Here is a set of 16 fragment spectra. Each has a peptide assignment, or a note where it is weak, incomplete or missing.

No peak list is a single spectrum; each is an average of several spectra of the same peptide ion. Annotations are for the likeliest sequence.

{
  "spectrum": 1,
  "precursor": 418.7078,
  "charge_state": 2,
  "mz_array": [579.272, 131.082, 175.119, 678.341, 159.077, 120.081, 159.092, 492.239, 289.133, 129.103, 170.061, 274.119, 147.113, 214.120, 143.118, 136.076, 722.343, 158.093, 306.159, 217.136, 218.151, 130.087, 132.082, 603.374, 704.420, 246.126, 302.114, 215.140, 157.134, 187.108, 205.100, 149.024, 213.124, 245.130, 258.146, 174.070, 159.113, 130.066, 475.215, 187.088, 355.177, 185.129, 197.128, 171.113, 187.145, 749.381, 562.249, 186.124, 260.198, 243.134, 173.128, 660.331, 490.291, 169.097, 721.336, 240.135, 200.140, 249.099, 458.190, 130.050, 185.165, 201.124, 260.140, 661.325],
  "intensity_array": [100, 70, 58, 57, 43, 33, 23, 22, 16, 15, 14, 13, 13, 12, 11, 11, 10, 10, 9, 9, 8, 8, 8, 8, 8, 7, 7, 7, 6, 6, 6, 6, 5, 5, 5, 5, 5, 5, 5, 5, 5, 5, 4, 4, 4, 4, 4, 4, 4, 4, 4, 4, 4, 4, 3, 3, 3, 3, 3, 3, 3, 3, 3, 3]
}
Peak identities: 175.119 y1 +R, 306.159 y2 +M, 492.239 y3 +W, 579.272 y4 +S, 678.341 y5 +V, 749.381 y6 +A, 159.077 b2 +SA, 258.146 b3 +V, 158.093 y1-NH3, 289.133 y2-NH3, 475.215 y3-NH3, 562.249 y4-NH3, 660.331 y5-H2O, 240.135 b3-H2O, 131.082 a2, 143.118 int. AV-CO, 159.113 int. VS-CO, 169.097 int. VS-H2O, 171.113 int. AV, 187.108 int. VS, 246.126 int. SW-CO, 274.119 int. SW, 159.092 imm W, 661.325 y5-H2O isotope
Top candidate: SAVSWMR
ID confidence: 99%
Bonds covered: 6 of 6

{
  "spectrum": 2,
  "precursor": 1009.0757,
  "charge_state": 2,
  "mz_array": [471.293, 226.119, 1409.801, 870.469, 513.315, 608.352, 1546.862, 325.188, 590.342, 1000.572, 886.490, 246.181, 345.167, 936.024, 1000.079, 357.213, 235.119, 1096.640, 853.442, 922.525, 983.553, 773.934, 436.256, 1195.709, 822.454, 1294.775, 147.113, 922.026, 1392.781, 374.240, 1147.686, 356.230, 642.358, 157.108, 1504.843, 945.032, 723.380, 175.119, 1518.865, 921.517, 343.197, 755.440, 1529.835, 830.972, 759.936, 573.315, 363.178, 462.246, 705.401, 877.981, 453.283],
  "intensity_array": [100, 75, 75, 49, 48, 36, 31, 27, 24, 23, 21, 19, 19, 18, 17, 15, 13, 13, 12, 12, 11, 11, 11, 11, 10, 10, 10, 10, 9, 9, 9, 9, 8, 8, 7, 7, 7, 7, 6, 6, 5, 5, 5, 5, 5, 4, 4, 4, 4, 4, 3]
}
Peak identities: 147.113 y1 +K, 246.181 y2 +V, 374.240 y3 +Q, 471.293 y4 +P, 608.352 y5 +H, 723.380 y6 +D, 822.454 y7 +V, 921.517 y8 +V, 1147.686 y10 +LI, 1504.843 y13 +ELD, 513.315 b4, 642.358 b5 +E, 755.440 b6 +L, 870.469 b7 +D, 983.553 b8 +L, 1096.640 b9 +I, 1195.709 b10 +V, 1294.775 b11 +V, 1409.801 b12 +D, 705.401 b12++, 1546.862 b13 +H, 773.934 b13++, 886.490 b15++ +PQ, 936.024 b16++ +V, 356.230 y3-H2O, 357.213 y3-NH3, 453.283 y4-H2O, 922.026 y16-H2O++, 853.442 b7-NH3, 1392.781 b12-NH3, 1529.835 b13-NH3, 877.981 b15-NH3++, 1518.865 a13, 1000.079 precursor-H2O++, 1000.572 precursor-NH3++, 226.119 int. PQ, 235.119 int. HP, 325.188 int. PQV, 363.178 int. HPQ, 462.246 int. HPQV, 922.525 y16-H2O++ isotope
Top candidate: RKLDELDLIVVDHPQVK
ID confidence: 99%
Bonds covered: 13 of 16; From protein: Putative glucose-6-phosphate 1-epimerase (yeaD, P39173)

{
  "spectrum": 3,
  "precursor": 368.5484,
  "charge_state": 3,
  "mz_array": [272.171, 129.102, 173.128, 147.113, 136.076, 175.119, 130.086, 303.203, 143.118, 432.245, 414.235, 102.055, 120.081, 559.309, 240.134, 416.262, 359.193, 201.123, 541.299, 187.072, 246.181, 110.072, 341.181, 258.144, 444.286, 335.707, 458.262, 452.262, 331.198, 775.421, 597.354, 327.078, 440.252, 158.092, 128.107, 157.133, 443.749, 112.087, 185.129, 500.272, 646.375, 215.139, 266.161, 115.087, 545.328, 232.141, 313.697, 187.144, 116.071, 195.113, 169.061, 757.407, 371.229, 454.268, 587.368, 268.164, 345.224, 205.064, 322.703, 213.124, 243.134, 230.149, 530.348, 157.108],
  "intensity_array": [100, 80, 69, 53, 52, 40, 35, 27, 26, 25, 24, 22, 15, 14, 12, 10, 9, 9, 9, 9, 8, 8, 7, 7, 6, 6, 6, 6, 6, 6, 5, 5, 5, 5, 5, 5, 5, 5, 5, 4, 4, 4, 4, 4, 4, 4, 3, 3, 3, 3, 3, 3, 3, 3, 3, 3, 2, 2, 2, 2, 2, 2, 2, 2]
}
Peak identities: 147.113 y1 +K, 246.181 y2 +V, 303.203 y3 +G, 432.245 y4 +E, 545.328 y5 +L, 646.375 y6 +T, 775.421 y7 +E, 452.262 y8++ +K, 201.123 b2 +SI, 458.262 b4 +KE, 559.309 b5 +T, 129.102 y1-H2O, 130.086 y1-NH3, 414.235 y4-H2O, 757.407 y7-H2O, 443.749 y8-NH3++, 440.252 b4-H2O, 541.299 b5-H2O, 173.128 a2, 341.181 int. KET-H2O, 359.193 int. KET, 371.229 int. IKE, 102.055 imm E
Top candidate: SIKETLEGVK
ID confidence: 99%
Bonds covered: 8 of 9; From protein: Molybdopterin adenylyltransferase (mog, P0AF03)

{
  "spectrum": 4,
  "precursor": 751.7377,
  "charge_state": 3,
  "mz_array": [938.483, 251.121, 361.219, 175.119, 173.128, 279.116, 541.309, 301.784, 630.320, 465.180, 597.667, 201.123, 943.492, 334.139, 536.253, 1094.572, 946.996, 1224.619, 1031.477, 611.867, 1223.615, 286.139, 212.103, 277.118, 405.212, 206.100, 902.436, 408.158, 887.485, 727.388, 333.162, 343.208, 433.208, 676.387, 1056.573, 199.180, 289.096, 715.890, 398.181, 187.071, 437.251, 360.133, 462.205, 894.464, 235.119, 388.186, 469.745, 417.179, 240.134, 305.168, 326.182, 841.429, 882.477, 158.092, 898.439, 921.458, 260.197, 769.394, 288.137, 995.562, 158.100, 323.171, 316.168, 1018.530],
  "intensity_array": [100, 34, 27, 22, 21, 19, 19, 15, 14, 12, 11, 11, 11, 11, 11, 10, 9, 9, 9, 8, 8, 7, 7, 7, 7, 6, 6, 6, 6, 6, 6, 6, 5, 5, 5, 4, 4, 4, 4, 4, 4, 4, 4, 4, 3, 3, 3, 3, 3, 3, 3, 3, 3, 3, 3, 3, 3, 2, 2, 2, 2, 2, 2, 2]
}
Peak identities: 175.119 y1 +R, 361.219 y3 +SV, 630.320 y6 +PGD, 611.867 y11++, 676.387 y12++ +E, 201.123 b2 +SL, 902.436 b8, 1031.477 b9 +E, 946.996 b17++, 158.092 y1-NH3, 343.208 y3-H2O, 882.477 y8-NH3, 995.562 y9-NH3, 887.485 y16-NH3++, 1018.530 y18-NH3++, 769.394 b7-H2O, 1223.615 b11-H2O, 938.483 b17-NH3++, 173.128 a2, 1224.619 b11-H2O isotope
Top candidate: SLFDPARDEPILLRPGDSVR
ID confidence: 90%
Bonds covered: 6 of 19; From protein: 5-oxoprolinase subunit B (pxpB, P0AAV4)

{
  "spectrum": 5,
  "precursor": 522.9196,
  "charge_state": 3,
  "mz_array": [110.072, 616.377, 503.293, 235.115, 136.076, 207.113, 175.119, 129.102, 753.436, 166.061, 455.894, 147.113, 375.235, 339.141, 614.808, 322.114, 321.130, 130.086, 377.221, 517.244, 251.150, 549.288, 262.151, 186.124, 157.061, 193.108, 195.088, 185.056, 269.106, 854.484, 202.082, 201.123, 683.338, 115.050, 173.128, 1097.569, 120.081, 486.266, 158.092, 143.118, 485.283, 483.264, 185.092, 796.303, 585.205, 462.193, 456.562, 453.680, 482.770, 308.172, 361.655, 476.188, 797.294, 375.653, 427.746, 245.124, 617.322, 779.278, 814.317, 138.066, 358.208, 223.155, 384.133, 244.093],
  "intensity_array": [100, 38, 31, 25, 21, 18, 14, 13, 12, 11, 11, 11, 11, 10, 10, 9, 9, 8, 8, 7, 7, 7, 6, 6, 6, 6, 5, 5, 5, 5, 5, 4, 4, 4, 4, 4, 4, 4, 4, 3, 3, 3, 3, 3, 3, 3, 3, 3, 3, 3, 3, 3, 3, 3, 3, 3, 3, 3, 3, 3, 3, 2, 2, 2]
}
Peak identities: 175.119 y1 +R, 262.151 y2 +S, 375.235 y3 +L, 503.293 y4 +Q, 616.377 y5 +L, 753.436 y6 +H, 377.221 y6++, 854.484 y7 +T, 427.746 y7++, 1097.569 y9 +DQ, 549.288 y9++, 614.808 y10++ +M, 683.338 y11++ +H, 455.894 y11+++, 202.082 b2 +SN, 339.141 b3 +H, 585.205 b5 +MD, 814.317 b7 +QT, 476.188 b8++ +H, 158.092 y1-NH3, 245.124 y2-NH3, 358.208 y3-NH3, 485.283 y4-H2O, 486.266 y4-NH3, 482.770 y8-H2O++, 483.264 y8-NH3++, 185.056 b2-NH3, 321.130 b3-H2O, 322.114 b3-NH3, 796.303 b7-H2O, 797.294 b7-NH3, 517.244 precursor-NH3+++, 173.128 int. LS-CO, 201.123 int. LS, 223.155 int. HL-CO, 244.093 int. DQ, 251.150 int. HL, 269.106 int. HM, 384.133 int. HMD, 110.072 imm H
Top candidate: SNHMDQTHLQLSR
ID confidence: 99%
Bonds covered: 11 of 12; From protein: Thymidylate synthase (thyA, P0A884)

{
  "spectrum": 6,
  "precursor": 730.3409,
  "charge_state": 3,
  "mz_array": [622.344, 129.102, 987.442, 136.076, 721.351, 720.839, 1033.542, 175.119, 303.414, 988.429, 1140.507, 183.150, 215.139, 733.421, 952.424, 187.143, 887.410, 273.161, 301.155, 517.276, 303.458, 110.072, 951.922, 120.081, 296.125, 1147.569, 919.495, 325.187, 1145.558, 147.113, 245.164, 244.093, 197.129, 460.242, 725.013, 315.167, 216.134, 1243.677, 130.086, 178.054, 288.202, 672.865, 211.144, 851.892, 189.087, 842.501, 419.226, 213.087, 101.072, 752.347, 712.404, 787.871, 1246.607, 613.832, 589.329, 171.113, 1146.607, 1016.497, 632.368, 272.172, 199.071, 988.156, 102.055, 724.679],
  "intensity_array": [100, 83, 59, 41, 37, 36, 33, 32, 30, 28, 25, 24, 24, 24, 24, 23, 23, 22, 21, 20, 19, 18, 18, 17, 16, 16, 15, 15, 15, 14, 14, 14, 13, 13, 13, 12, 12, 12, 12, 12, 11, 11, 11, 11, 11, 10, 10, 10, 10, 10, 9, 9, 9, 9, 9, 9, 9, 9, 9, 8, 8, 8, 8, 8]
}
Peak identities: 175.119 y1 +R, 288.202 y2 +L, 851.892 y12++, 887.410 y13++ +A, 951.922 y14++ +E, 987.442 y15++ +A, 216.134 b2 +SK, 724.679 precursor-NH3+++, 101.072 imm Q, 102.055 imm E, 136.076 imm Y, 725.013 precursor-NH3+++ isotope, 952.424 y14++ isotope
Top candidate: SKAEAEAWYQC[Carbamidomethyl]RYEELR
ID confidence: 90%
Bonds covered: 6 of 16

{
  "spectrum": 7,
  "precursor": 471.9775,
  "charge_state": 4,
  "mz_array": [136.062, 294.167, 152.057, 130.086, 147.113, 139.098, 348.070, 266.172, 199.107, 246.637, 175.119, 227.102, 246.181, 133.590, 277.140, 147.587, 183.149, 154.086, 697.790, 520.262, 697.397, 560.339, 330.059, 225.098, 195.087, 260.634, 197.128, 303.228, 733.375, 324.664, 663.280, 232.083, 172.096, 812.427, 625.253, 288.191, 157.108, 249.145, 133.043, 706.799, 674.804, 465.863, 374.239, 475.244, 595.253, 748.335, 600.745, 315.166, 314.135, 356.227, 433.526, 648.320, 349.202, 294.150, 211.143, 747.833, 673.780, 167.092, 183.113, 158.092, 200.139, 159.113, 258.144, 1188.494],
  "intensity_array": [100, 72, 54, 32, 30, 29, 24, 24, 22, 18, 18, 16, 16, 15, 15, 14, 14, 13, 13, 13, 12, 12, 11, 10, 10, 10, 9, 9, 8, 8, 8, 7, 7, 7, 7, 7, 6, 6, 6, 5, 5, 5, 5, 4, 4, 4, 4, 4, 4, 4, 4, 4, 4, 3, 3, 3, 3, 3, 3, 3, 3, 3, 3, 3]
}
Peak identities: 147.113 y1 +K, 246.181 y2 +V, 374.239 y3 +Q, 560.339 y5 +SV, 697.397 y6 +H, 349.202 y6++, 812.427 y7 +D, 475.244 y8++ +H, 747.833 y12++, 294.167 b2 +RH, 147.587 b2++, 520.262 b4 +PE, 260.634 b4++, 648.320 b5 +Q, 324.664 b5++, 1188.494 b9, 663.280 b10++ +H, 706.799 b11++ +S, 130.086 y1-NH3, 356.227 y3-H2O, 674.804 y11-NH3++, 277.140 b2-NH3, 697.790 b11-H2O++, 266.172 a2, 315.166 int. SVQ, 133.043 imm C(cam), 748.335 y12++ isotope
Top candidate: RHPEQC[Carbamidomethyl]QHDHSVQVK
ID confidence: 99%
Bonds covered: 12 of 14; From protein: Zinc uptake regulation protein (zur, P0AC51)

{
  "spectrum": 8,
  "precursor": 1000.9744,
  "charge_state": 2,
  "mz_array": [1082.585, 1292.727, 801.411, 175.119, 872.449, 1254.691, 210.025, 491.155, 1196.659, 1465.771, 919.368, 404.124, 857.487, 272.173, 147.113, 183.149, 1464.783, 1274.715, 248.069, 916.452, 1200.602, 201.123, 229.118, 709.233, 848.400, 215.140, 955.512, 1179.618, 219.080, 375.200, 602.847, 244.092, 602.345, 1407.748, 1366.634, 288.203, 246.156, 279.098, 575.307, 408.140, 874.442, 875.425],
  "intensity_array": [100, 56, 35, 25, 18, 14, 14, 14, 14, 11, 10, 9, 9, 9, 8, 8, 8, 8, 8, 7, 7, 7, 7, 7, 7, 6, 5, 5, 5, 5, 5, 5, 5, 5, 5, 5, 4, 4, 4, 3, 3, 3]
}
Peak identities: 175.119 y1 +R, 375.200 y3 +AE, 801.411 y7, 872.449 y8 +A, 1082.585 y10 +PL, 1292.727 y12 +PI, 1407.748 y13 +D, 1464.783 y14 +G, 219.080 b2 +SM, 709.233 b7, 919.368 b9 +PI, 1274.715 y12-H2O, 201.123 int. TV, 244.092 int. AGD, 248.069 int. SC[Carbamidomethyl], 404.124 int. C[Carbamidomethyl]AGD, 1465.771 y14 isotope
Top candidate: SMSC[Carbamidomethyl]AGDPIPLAPETVAER
ID confidence: 99%
Bonds covered: 9 of 18; From protein: D-tagatose-1,6-bisphosphate aldolase subunit GatZ (gatZ, P0C8J8)

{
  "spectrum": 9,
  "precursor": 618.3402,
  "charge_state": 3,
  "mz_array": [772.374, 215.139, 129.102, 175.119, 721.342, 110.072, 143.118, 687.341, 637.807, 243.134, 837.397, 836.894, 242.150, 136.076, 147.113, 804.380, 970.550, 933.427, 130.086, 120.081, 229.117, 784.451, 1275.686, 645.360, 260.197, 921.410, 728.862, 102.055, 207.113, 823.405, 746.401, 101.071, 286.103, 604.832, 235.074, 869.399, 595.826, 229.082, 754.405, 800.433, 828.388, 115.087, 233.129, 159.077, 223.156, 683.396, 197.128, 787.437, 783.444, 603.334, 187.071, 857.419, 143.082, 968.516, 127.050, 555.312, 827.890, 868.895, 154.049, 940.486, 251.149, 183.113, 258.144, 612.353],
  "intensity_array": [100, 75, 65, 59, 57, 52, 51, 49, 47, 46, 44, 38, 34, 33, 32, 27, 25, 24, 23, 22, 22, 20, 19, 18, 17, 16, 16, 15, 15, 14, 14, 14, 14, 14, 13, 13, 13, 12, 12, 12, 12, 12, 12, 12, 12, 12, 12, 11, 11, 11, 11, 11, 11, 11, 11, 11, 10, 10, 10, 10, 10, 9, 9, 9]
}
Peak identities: 147.113 y1 +K, 645.360 y6, 746.401 y7 +T, 940.486 y9 +GH, 970.550 b9, 604.832 b11++ +HT, 754.405 b14++ +VAE, 129.102 y1-H2O, 130.086 y1-NH3, 258.144 y2-NH3, 120.081 b2-NH3++, 595.826 b11-H2O++, 242.150 int. ALG, 101.071 imm Q, 102.055 imm E, 110.072 imm H
Top candidate: RVLC[Carbamidomethyl]VTALGHTVAEAQK
ID confidence: 90%
Bonds covered: 6 of 16; From protein: Phosphoribosylamine--glycine ligase (purD, P15640)

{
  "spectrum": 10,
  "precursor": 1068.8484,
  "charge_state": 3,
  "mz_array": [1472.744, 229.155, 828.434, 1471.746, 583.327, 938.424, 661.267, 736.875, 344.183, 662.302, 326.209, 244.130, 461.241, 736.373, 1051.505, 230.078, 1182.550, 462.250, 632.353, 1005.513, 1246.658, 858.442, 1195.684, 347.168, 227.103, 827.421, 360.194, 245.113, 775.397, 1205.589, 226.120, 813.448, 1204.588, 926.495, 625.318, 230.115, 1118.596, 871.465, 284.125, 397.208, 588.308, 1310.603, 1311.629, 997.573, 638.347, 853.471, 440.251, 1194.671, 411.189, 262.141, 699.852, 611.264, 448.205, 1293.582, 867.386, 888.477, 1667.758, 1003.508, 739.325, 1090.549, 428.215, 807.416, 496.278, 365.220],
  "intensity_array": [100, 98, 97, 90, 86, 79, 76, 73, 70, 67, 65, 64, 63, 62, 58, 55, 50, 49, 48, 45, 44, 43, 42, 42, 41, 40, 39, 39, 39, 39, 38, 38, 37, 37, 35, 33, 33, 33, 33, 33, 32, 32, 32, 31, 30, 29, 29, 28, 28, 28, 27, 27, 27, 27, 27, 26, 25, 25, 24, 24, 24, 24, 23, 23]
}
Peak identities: 262.141 y2 +DK, 448.205 y4 +AD, 611.264 y5 +Y, 739.325 y6 +Q, 867.386 y7 +Q, 938.424 y8 +A, 1051.505 y9 +L, 1182.550 y10 +M, 1310.603 y11 +Q, 1667.758 y14 +DEL, 632.353 b5, 858.442 b7 +PE, 1005.513 b8 +F, 1118.596 b9 +L, 1246.658 b10 +Q, 244.130 y2-H2O, 245.113 y2-NH3, 1293.582 y11-NH3
Top candidate: RQVFTPEFLQGYADELQMLAQQYADDK
ID confidence: 99%
Bonds covered: 15 of 26

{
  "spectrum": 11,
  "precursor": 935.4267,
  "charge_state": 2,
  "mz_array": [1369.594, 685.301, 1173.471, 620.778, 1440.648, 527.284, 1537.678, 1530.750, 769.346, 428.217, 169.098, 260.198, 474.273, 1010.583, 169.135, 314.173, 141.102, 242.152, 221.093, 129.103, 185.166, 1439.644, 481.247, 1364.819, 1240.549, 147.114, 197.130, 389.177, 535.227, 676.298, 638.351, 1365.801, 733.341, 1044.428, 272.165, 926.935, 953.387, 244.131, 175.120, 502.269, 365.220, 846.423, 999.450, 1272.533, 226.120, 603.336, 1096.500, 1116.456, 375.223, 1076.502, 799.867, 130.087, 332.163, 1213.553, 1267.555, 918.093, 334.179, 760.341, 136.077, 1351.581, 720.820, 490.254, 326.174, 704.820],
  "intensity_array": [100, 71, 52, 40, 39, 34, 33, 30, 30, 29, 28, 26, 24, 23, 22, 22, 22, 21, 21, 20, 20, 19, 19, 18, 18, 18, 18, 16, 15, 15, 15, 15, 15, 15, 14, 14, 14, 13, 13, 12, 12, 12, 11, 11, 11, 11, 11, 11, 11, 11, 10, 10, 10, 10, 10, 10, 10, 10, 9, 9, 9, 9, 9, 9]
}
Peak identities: 147.114 y1 +K, 260.198 y2 +L, 375.223 y3 +D, 490.254 y4 +D, 603.336 y5 +I, 846.423 y8 +GAD, 481.247 y9++ +D, 1076.502 y10 +N[Deamidated], 1213.553 y11 +H, 799.867 y15++, 272.165 b3 +SAI, 1267.555 b13, 129.103 y1-H2O, 130.087 y1-NH3, 926.935 precursor-NH3++
Top candidate: SAIANAEHN[Deamidated]DGADIDDLK
ID confidence: 90%
Bonds covered: 10 of 17; From protein: Large ribosomal subunit protein uL22 (rplV, P61175)

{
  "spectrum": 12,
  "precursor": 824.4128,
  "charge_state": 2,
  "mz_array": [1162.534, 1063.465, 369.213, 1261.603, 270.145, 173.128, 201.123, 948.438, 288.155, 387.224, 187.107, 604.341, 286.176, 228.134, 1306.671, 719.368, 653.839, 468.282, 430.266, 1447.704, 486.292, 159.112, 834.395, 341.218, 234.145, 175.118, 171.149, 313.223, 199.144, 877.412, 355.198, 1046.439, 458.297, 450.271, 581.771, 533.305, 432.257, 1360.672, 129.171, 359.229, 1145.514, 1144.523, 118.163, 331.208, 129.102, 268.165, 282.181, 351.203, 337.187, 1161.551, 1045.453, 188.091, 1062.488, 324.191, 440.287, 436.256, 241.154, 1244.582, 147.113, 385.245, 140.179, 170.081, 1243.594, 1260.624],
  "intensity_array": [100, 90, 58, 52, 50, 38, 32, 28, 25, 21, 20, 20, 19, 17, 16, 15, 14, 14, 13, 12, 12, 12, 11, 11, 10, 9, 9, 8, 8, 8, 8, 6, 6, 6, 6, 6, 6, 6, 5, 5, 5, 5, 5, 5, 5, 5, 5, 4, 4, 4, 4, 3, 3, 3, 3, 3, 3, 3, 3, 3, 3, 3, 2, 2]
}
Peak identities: 175.118 y1 +R, 331.208 y3 +GV, 432.257 y4 +T, 533.305 y5 +T, 604.341 y6 +A, 719.368 y7 +D, 834.395 y8 +D, 948.438 y9 +N, 1063.465 y10 +N[Deamidated], 1162.534 y11 +V, 581.771 y11++, 1261.603 y12 +V, 1360.672 y13 +V, 1447.704 y14 +S, 201.123 b2 +SI, 288.155 b3 +S, 387.224 b4 +V, 486.292 b5 +V, 1045.453 y10-H2O, 1046.439 y10-NH3, 1144.523 y11-H2O, 1145.514 y11-NH3, 1243.594 y12-H2O, 1244.582 y12-NH3, 270.145 b3-H2O, 369.213 b4-H2O, 468.282 b5-H2O, 173.128 a2, 359.229 a4, 458.297 a5, 159.112 int. SV-CO, 171.149 int. VV-CO, 187.107 int. SV, 199.144 int. VV, 268.165 int. SVV-H2O, 286.176 int. SVV, 385.245 int. SVVV
Top candidate: SISVVVN[Deamidated]NDDATTGVR
ID confidence: 98%
Bonds covered: 13 of 15; From protein: Bifunctional aspartokinase/homoserine dehydrogenase 1 (thrA, P00561)

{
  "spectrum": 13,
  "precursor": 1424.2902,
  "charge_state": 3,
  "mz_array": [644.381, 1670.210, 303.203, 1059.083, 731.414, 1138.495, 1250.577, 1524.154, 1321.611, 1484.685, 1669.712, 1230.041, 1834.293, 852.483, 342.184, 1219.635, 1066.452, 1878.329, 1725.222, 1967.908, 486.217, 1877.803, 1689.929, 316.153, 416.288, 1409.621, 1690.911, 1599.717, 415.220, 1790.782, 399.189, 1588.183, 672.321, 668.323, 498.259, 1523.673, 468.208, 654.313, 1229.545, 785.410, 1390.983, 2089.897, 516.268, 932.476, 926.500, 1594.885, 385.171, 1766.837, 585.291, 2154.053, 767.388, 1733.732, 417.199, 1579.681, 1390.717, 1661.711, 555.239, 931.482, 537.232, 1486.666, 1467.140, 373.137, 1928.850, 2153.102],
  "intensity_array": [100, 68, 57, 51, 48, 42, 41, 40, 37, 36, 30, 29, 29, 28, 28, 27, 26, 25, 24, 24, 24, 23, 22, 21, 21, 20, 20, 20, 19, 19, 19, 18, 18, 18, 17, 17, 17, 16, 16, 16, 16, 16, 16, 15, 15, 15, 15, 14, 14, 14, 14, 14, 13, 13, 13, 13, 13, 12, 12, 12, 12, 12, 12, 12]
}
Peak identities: 303.203 y3 +VGK, 416.288 y4 +I, 644.381 y6 +PM, 731.414 y7 +S, 316.153 b3 +SID, 417.199 b4 +T, 399.189 b4-H2O, 486.217 b5-H2O, 342.184 int. PMI
Top candidate: SIDTSSLQYENDDLM[Oxidation]RPDFN[Deamidated]NDDYAIAC[Carbamidomethyl]C[Carbamidomethyl]VSPMIVGK
ID confidence: 20%
Not ruled out: SIDTSSLQYENDDLM[Oxidation]RPDFNN[Deamidated]DDYAIAC[Carbamidomethyl]C[Carbamidomethyl]VSPMIVGK (prob. 20%); SIDTSSLQYEN[Deamidated]DDLM[Oxidation]RPDFNNDDYAIAC[Carbamidomethyl]C[Carbamidomethyl]VSPMIVGK (prob. 20%)
The peaks do not settle the modification site.

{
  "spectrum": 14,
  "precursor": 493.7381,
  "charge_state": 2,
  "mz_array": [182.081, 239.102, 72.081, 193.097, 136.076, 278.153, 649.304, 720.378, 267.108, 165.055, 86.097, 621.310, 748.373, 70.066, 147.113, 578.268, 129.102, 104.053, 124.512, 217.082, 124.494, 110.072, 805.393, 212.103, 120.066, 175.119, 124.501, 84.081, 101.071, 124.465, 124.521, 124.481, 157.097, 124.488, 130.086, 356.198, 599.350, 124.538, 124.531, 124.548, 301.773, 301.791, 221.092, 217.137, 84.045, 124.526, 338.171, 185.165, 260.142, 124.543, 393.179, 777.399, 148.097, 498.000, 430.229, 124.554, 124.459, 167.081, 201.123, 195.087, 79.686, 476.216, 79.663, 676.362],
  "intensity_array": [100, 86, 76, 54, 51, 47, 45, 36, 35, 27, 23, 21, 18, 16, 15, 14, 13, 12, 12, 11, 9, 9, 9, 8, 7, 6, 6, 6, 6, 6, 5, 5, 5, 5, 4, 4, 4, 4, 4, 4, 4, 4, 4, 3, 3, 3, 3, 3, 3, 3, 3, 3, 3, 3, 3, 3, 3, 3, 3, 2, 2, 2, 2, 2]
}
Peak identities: 182.081 y1 +Y, 239.102 y2 +G, 338.171 y3 +V, 578.268 b6, 649.304 b7 +A, 748.373 b8 +V, 805.393 b9 +G, 221.092 y2-H2O, 621.310 a7, 720.378 a8, 777.399 a9, 129.102 int. VG-CO, 157.097 int. VG, 72.081 imm V, 136.076 imm Y
Top candidate: RGSYGGAVGY
ID confidence: 90%
Bonds covered: 4 of 9; From protein: Anthranilate synthase component 1 (trpE, P00895)

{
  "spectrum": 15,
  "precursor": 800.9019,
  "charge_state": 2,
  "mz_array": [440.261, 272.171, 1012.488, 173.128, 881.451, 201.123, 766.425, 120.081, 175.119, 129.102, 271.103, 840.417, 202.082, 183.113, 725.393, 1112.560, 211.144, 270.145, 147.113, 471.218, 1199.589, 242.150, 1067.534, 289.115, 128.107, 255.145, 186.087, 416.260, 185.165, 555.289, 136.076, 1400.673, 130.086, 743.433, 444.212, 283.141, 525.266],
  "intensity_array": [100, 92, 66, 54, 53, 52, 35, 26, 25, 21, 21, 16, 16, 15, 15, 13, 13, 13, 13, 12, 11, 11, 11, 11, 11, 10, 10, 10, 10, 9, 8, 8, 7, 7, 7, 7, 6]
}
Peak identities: 175.119 y1 +R, 272.171 y2 +P, 440.261 y4 +PA, 555.289 y5 +N[Deamidated], 725.393 y7 +GI, 840.417 y8 +D, 1400.673 y13, 201.123 b2 +SL, 255.145 y2-NH3, 183.113 b2-H2O, 173.128 a2, 186.087 int. GQ, 120.081 imm F
Top candidate: SLGQFN[Deamidated]LDGIN[Deamidated]PAPR
ID confidence: 95%
Bonds covered: 7 of 14; From protein: Chaperone protein DnaK (dnaK, P0A6Y8)

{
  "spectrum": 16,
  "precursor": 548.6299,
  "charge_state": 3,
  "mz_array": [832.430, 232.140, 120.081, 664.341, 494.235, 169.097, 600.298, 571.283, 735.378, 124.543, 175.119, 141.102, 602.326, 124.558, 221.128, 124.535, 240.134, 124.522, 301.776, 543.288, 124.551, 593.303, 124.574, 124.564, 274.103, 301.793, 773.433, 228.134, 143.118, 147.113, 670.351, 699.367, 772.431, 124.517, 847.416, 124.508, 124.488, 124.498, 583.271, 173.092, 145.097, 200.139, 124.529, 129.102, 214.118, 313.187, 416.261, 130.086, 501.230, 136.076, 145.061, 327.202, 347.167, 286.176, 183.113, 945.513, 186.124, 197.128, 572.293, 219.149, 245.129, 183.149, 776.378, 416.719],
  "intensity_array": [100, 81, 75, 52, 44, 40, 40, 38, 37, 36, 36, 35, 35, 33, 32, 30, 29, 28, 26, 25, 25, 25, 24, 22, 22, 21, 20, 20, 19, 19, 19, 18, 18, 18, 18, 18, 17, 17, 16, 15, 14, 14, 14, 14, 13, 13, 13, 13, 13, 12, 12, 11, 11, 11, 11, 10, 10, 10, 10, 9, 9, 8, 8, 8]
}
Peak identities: 175.119 y1 +R, 232.140 y2 +G, 347.167 y3 +D, 494.235 y4 +F, 593.303 y5 +V, 664.341 y6 +A, 735.378 y7 +A, 832.430 y8 +P, 416.719 y8++, 945.513 y9 +I, 145.061 b2 +SG, 274.103 b3 +E, 501.230 b5 +IN, 600.298 b6 +V, 699.367 b7 +V, 583.271 b6-NH3, 240.134 int. PAA, 313.187 int. NVV, 327.202 int. INV, 120.081 imm F
Top candidate: SGEINVVIPAAVFDGR
ID confidence: 99%
Bonds covered: 13 of 15; From protein: Uncharacterized protein YdeI (ydeI, P31130)

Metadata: The origin of the sample is Escherichia coli. Fragmentation = HCD.